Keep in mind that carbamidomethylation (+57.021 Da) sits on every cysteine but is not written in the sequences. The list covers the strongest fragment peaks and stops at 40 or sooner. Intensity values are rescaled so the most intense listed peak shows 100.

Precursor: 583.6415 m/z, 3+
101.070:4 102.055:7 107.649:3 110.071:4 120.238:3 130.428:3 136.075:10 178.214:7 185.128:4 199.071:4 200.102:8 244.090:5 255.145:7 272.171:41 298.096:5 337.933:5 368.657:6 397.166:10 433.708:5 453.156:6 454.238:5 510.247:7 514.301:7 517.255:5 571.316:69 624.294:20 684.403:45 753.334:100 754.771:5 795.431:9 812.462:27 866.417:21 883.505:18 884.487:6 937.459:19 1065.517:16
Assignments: 272.171 -> y2 | 514.301 -> y4 | 571.316 -> y5 | 684.403 -> y6 | 812.462 -> y7 | 883.505 -> y8 | 298.096 -> b2 | 397.166 -> b3 | 510.247 -> b4 | 624.294 -> b5 | 753.334 -> b6 | 866.417 -> b7 | 433.708 -> b7 2+ | 937.459 -> b8 | 1065.517 -> b9 | 255.145 -> y2-NH3 | 795.431 -> y7-NH3 | 368.657 -> b6-NH3 2+ | 185.128 -> internal-LA | 200.102 -> internal-AQ | 244.090 -> internal-NE | 101.070 -> immonium Q | 102.055 -> immonium E | 110.071 -> immonium H
Call: HCVLNELAQLGLEPR - 0.99
Explained intensity: 88%
Bond coverage: 11 of 14
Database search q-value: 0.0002
Observed mass: 1747.903 Da

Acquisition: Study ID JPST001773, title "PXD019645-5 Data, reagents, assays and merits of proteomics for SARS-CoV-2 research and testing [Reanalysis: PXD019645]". Cleaved with trypsin. Note that the instrument was Orbitrap Fusion Lumos.